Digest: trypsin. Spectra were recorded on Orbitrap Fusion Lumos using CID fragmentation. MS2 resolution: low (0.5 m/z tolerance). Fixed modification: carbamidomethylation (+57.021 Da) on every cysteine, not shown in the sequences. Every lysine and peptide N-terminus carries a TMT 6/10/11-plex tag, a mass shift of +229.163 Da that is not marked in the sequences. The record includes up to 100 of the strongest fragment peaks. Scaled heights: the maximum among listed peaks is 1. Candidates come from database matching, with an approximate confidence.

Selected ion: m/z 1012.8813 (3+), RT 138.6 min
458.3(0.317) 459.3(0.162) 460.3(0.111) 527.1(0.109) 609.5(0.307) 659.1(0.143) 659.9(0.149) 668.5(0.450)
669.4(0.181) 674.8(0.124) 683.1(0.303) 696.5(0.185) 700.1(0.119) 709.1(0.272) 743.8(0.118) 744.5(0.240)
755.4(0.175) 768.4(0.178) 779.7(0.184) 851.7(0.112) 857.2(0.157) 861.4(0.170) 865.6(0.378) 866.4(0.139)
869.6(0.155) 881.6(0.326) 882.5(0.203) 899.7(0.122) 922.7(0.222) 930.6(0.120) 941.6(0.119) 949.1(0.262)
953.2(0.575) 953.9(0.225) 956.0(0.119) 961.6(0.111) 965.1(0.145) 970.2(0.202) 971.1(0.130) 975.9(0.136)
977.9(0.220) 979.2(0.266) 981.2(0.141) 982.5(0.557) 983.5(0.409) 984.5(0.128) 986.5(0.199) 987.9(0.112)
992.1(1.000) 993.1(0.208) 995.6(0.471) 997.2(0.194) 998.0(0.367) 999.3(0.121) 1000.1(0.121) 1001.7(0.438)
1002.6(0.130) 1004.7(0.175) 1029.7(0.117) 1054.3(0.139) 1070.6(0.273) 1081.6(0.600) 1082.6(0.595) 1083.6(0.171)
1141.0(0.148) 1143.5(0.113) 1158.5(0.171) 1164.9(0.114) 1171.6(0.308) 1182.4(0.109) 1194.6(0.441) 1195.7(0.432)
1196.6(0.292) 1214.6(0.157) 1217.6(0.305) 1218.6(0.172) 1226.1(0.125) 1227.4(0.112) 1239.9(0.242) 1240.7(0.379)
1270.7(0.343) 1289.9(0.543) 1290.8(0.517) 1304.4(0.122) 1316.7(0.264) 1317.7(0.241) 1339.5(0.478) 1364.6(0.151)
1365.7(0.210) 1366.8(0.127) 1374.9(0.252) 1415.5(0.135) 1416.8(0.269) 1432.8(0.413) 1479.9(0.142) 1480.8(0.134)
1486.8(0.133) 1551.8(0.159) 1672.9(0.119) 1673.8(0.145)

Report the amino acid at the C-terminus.
R, that is, arginine.

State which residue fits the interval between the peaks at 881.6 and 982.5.
It works out to 100.9, which fits threonine (T) (residue mass 101.0).

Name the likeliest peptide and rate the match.
EVPISNGSGFVVAADGLIVTNAHVVADR [99%]

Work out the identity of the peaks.
460.3: y4+ | 696.5: y6+ | 881.6: y8+ | 982.5: y9+ | 1081.6: y10+ | 1194.6: y11+ | 683.1: y13++ | 1479.9: y14+ | 458.3: b2+ | 668.5: b4+ | 755.4: b5+ | 869.6: b6+ | 1070.6: b9+ | 1217.6: b10+ | 1316.7: b11+ | 1486.8: b13+ | 779.7: b14++ | 1672.9: b15+ | 865.6: b16++ | 1171.6: b22++ | 1239.9: b23++ | 669.4: b4+ iso1 | 882.5: y8+ iso1 | 983.5: y9+ iso1 | 1218.6: b10+ iso1 | 1317.7: b11+ iso1 | 1480.8: y14+ iso1 | 1673.8: b15+ iso1